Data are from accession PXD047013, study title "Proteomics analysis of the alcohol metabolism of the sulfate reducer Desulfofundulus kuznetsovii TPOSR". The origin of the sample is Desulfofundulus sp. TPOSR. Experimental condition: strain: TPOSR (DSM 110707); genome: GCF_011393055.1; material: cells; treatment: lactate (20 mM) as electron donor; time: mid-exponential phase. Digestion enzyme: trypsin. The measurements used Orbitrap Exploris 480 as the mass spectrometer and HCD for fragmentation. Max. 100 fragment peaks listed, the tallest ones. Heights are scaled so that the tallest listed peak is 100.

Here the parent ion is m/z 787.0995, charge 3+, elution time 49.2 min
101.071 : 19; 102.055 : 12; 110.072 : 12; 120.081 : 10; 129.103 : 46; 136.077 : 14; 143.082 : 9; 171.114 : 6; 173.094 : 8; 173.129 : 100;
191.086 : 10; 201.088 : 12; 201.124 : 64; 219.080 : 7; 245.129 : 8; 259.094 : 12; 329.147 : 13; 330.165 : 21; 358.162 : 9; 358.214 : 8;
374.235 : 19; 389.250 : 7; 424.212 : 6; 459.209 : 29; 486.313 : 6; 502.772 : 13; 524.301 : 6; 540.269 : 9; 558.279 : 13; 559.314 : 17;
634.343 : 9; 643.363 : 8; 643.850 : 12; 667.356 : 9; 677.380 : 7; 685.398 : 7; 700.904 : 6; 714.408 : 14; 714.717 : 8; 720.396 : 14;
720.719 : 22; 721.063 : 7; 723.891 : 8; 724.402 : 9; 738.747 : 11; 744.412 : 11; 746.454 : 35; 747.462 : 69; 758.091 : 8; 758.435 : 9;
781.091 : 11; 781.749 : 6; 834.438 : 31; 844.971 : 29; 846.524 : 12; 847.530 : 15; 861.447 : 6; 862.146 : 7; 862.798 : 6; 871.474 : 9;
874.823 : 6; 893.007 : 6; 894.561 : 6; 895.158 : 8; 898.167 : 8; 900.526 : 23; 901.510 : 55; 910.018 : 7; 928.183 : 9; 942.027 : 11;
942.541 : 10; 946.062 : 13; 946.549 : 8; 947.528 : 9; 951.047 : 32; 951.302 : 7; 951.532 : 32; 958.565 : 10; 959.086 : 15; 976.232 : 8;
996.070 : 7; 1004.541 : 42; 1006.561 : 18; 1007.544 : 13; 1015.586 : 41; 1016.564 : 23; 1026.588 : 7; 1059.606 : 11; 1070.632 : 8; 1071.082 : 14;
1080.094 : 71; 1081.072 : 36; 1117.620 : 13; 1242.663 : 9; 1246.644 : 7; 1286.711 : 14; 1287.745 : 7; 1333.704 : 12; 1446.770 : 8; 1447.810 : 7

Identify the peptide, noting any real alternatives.
#1 SLEEVINKLSELGLSLRKSDE: 0.99

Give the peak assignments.
a(2) 173.129, y(19)^2 1080.094, b(2) 201.124, y(16)^2 901.510, y(9) 1004.541, y(17)^2 951.047, y(7) 834.438, y(15)^2 844.971, b(4) 459.209, b(3) 330.165, y(18)-H2O^2 1006.561, y(10)^2 559.314, y(19)-H2O^2 1071.082, y(19)^3 720.396, b(5) 558.279, y(10) 1117.620, y(9)^2 502.772, y(12) 1333.704, EE internal 259.094, imm E 102.055, prec-H2O^3 781.091, y(17)-H2O^2 942.027, y(17)-NH3^2 942.541, b(11) 1242.663, EEV internal 358.162, y(8) 947.528, y(12)^2 667.356, b(5)-H2O 540.269, y(13) 1446.770, y(13)^2 723.891, y(20)^3 758.091, b(9) 1026.588, y(18)^3 677.380, y(11) 1246.644, y(16)-NH3^2 893.007, LG internal 171.114